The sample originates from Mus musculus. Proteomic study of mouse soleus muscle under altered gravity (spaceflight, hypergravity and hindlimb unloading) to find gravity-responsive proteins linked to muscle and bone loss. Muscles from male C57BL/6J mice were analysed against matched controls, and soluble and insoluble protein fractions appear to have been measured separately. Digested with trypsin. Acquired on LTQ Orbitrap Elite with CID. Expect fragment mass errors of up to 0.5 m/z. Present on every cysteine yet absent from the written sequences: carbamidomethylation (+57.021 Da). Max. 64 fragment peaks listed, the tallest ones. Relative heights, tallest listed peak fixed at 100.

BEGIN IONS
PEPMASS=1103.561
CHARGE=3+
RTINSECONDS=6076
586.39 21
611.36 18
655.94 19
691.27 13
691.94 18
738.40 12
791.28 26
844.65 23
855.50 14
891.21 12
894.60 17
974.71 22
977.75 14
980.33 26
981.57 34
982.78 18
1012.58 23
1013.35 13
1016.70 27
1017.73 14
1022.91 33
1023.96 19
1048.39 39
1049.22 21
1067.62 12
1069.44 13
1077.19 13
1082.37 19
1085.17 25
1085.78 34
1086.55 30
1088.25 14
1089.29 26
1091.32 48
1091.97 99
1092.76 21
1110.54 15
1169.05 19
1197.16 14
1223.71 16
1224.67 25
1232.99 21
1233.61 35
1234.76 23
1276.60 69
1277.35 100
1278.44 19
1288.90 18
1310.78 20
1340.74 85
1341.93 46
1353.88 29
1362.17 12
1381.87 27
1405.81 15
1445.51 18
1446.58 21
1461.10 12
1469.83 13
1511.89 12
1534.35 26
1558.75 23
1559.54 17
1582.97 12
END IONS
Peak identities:
  586.39 y5
  844.65 y7 +EE
  981.57 y8 +H
  1110.54 y9 +E
  1223.71 y10 +L
  1310.78 y11 +S
  655.94 y11++
  1381.87 y12 +A
  1012.58 y18++
  1048.39 y19++ +A
  1277.35 y23++
  1405.81 y25++ +EK
  1534.35 y27++ +EQ
  1085.78 b9
  1362.17 b24++
  611.36 b5-NH3
  738.40 b6-H2O
  1067.62 b9-H2O
  891.21 b16-H2O++
  1091.32 b20-H2O++
  1288.90 b23-H2O++
  1469.83 b13 or y26++
Peptide call: QIEQEKSELQ[Deamidated]AALEEAEASLEHEEGKILR, probability 0.45; else QIEQEKSELQAALEEAEASLEHEEGKILR with an M+1 precursor, probability 0.40; else something unlisted, probability 0.15
The 1 Da shift has two readings: isotope or deamidation.
Observed mass: 3307.661 Da